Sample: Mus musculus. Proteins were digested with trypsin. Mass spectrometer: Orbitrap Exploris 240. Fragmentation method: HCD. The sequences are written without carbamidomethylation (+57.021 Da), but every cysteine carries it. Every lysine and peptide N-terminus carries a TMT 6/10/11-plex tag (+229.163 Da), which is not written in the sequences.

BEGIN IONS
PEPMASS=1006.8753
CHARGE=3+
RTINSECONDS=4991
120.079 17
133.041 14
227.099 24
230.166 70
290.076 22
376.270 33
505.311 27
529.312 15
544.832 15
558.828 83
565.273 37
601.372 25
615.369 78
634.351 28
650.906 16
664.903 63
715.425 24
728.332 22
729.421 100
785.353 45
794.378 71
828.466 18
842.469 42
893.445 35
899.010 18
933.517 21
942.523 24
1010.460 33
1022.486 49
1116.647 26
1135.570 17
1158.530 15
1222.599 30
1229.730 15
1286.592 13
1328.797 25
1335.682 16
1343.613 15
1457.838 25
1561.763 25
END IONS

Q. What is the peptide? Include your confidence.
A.
1. GLETKEIVEPELSIEVCEEK | confident

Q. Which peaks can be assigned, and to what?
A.
  376.270 y1+
  505.311 y2+
  634.351 y3+
  794.378 y4+
  893.445 y5+
  1022.486 y6+
  1135.570 y7+
  1222.599 y8+
  1335.682 y9+
  1561.763 y11+
  529.312 b3+
  1116.647 b6+
  558.828 b6++
  1229.730 b7+
  615.369 b7++
  1328.797 b8+
  664.903 b8++
  1457.838 b9+
  729.421 b9++
  842.469 b11++
  899.010 b12++
  942.523 b13++
  933.517 b13-H2O++
  227.099 EP internal
  290.076 CE internal
  133.041 imm(C(cam))
  230.166 intact tag

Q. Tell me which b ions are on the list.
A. b3, b6, b7, b8, b9, b11, b12 and b13.

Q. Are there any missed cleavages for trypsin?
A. The sequence shows 1: after K5.

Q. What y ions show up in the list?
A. y1, y2, y3, y4, y5, y6, y7, y8, y9 and y11.